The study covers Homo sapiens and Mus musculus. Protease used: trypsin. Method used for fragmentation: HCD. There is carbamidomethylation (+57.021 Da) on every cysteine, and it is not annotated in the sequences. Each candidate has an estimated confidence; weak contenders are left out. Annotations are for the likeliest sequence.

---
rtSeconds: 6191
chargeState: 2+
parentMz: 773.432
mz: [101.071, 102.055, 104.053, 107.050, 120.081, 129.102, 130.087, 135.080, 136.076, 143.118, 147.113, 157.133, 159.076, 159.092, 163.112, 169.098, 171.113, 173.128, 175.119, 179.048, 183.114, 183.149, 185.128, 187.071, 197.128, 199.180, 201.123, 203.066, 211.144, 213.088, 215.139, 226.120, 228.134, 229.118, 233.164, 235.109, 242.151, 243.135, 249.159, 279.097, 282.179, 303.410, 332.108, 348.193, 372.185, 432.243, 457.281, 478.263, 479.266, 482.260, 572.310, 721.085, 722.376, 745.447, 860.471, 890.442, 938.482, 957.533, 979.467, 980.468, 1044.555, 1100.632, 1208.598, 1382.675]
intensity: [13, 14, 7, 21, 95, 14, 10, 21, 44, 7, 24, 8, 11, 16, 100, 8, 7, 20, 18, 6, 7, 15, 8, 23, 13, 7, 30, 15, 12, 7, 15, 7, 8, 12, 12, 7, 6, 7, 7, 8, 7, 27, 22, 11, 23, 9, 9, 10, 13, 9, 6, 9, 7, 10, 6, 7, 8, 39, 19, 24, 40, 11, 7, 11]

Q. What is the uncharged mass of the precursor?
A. By the relation M = (m/z − 1.00728) × 2, M is 1544.849 Da.

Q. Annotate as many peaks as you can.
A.
101.07,a1
102.06,imm E
120.08,imm F
129.10,y1-H2O
130.09,y1-NH3
147.11,y1
242.15,b2
348.19,int FIS
372.19,b3-NH3
432.24,y4
479.27,y9++
572.31,b5-NH3
745.45,y7
860.47,y8
957.53,y9
1044.56,y10

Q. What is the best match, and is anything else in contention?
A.
1. QIFISPDSLLGVEK (confident)

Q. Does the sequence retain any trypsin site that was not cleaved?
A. No site was missed.

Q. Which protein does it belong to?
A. Cell adhesion molecule CEACAM18 (Ceacam18, Q9D871, Mus musculus), residues 31 to 44.